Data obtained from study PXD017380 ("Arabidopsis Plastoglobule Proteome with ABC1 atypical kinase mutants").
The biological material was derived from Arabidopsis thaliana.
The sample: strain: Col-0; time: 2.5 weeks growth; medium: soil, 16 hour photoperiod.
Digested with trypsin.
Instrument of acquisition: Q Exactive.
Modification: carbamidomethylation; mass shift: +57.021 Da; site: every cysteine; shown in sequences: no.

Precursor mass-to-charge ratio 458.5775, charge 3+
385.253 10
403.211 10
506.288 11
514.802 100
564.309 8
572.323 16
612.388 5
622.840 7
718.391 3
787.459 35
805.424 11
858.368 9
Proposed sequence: ETDPYRNILPR
Probability correct: 0.99
Alternative assignments: n/a
Modifications: none | Elemental formula: C60H96N18O19 | Error: +0.6 ppm | Bond coverage: 5 of 10 | Measured neutral mass: 1372.711 Da | Order not fixed by the main ion series: P4-R6, N7-I8, L9-R11
Interpreted peaks: 385.253 = y3, 506.288 = y8-NH3++, 514.802 = y8++, 572.323 = y9++, 612.388 = y5, 622.840 = y10++, 858.368 = b7-H2O